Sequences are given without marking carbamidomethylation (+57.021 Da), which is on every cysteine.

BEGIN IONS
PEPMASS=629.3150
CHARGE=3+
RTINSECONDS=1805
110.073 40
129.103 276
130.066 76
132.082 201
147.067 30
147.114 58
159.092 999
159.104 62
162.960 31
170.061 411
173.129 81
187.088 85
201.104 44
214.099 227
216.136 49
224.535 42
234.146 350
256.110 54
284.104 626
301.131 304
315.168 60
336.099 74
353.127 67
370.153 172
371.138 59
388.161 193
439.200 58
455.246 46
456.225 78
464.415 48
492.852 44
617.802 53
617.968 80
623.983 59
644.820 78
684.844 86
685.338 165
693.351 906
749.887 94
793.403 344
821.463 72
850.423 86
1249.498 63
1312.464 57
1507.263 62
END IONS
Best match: WNSLPSENHKEMAKSK (high)
Modifications: none
Calculated monoisotopic mass: 1884.9152 Da
Precursor error: +4.2 ppm
Matched intensity: 70%
Backbone bonds with an ion: 9 of 15
Protein's organism: Homo sapiens
Order not fixed by the main ion series: L4-P5, E7-H9, E11-K14
Peak identities:
m/z 159.092: immonium W
m/z 693.351: y6
m/z 284.104: b2-NH3
m/z 234.146: y2
m/z 793.403: y14^2
m/z 301.131: b2
m/z 129.103: y1-H2O
m/z 388.161: b3
m/z 370.153: b3-H2O
m/z 685.338: b6
m/z 749.887: y13^2
m/z 850.423: y15^2
m/z 684.844: y12-NH3^2
m/z 644.820: y11^2
m/z 821.463: y7
m/z 315.168: int(NSL)
m/z 371.138: b3-NH3
m/z 147.114: y1
m/z 216.136: y2-H2O
m/z 110.073: immonium H

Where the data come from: Organism: Homo sapiens. Proteins were cut into peptides with trypsin. Fragmentation = HCD.